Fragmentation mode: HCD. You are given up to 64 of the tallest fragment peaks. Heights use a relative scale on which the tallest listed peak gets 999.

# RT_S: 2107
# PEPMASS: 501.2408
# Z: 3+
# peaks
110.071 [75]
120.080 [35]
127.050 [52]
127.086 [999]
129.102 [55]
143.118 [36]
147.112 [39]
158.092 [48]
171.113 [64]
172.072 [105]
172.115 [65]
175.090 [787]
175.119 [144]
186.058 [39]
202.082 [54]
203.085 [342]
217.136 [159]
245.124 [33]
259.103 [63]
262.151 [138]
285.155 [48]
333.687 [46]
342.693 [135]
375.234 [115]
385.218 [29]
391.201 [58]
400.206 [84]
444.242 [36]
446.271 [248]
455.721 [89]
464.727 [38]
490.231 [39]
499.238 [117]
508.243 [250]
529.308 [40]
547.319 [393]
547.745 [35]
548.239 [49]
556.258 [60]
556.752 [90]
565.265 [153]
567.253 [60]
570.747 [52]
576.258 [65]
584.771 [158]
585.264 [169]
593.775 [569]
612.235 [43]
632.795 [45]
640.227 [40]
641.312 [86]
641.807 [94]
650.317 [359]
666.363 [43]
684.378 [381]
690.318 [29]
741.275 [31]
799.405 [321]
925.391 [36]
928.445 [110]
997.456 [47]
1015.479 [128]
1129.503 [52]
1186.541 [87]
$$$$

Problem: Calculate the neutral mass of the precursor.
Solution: First m/z − 1.00728, then × 3: 1500.701 Da.

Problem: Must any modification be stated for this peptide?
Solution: Nope.

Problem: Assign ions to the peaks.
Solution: y1 +R at 175.119, y2 +S at 262.151, y3 +L at 375.234, y4 +A at 446.271, y5 +T at 547.319, y6 +H at 684.378, y6^2 at 342.693, y7 +D at 799.405, y7^2 at 400.206, y8 +E at 928.445, y8^2 at 464.727, y9 +S at 1015.479, y9^2 at 508.243, y10^2 +N at 565.265, y11 +G at 1186.541, y11^2 at 593.775, y12^2 +L at 650.317, b2 +AM at 203.085, y1-NH3 at 158.092, y2-NH3 at 245.124, y5-H2O at 529.308, y6-H2O at 666.363, y6-H2O^2 at 333.687, y7-H2O^2 at 391.201, y8-H2O^2 at 455.721, y9-H2O^2 at 499.238, y10-NH3^2 at 556.752, y11-H2O^2 at 584.771, y11-NH3^2 at 585.264, y12-H2O^2 at 641.312, y12-NH3^2 at 641.807, b6-H2O at 556.258, a2 at 175.090, internal-LG-CO at 143.118, internal-LG at 171.113, internal-GN at 172.072, internal-NS at 202.082, internal-GNS at 259.103, internal-LGN at 285.155, Imm-H at 110.071

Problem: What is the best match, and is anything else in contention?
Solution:
* AMLGNSEDHTALSR [99%]